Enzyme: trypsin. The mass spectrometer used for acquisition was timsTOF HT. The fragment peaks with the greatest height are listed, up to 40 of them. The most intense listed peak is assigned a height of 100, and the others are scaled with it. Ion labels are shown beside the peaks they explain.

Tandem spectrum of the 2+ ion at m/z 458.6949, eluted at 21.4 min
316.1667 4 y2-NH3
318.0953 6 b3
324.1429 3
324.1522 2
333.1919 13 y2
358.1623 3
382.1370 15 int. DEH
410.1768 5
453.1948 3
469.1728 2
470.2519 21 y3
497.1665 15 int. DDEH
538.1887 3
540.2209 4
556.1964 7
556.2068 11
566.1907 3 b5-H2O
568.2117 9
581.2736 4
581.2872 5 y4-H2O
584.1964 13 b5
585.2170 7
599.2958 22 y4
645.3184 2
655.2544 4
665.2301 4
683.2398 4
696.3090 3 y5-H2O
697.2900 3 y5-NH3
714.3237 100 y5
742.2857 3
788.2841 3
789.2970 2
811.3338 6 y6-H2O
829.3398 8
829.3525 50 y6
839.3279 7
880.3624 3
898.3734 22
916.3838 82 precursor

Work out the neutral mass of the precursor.
915.375 Da = 2 × (m/z − 1.00728).

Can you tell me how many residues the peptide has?
7 amino acid residues.

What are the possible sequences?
{"SDDEHWK": "confident"}

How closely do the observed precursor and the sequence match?
theoretical_mz=458.6934; error=+3.3 ppm.

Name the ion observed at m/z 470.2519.
It is y3 at m/z 470.2519: the last 3 residues (HWK), charge 1+.

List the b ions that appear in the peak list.
b3 and b5.